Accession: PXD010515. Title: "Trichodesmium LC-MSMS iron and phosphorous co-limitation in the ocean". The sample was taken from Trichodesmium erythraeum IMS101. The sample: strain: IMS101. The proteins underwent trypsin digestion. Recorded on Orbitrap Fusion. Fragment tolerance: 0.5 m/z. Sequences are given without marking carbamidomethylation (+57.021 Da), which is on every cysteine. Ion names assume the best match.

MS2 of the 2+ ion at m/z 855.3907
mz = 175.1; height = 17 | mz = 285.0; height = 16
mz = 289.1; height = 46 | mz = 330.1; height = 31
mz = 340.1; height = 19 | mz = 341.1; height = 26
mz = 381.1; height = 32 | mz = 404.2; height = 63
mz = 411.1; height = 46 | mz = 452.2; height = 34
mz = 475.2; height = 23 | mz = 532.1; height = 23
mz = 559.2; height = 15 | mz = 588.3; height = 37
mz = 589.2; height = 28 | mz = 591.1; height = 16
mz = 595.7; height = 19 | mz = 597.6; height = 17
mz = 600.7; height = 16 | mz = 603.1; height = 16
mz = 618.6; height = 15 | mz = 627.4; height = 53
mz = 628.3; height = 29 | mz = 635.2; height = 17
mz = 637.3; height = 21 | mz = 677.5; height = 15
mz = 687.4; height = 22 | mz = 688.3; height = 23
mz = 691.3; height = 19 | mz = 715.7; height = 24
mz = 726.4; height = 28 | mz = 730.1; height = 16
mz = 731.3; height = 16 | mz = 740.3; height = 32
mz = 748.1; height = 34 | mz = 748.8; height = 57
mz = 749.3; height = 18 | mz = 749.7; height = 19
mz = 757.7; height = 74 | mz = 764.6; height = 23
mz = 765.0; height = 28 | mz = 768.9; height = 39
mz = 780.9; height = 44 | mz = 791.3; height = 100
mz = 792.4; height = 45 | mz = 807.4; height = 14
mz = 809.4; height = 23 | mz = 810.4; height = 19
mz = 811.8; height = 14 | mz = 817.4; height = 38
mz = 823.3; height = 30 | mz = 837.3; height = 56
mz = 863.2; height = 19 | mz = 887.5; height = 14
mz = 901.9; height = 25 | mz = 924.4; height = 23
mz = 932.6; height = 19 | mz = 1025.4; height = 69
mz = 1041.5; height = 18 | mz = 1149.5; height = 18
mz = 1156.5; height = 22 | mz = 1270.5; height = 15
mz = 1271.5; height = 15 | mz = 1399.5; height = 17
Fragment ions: {"y2 or b3": 289.1, "y4": 588.3, "y6-H2O": 740.3, "y5": 687.4, "y1": 175.1}
Possible identities:
1. CGASTM(ox)EAQAVWINR | probable, 90%
Modified residues: oxidation on M6
Chemical formula: C70H112N22O24S2
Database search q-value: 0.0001
Taxon: Trichodesmium erythraeum
Residues the ladder does not order: C1-A10, W12-N14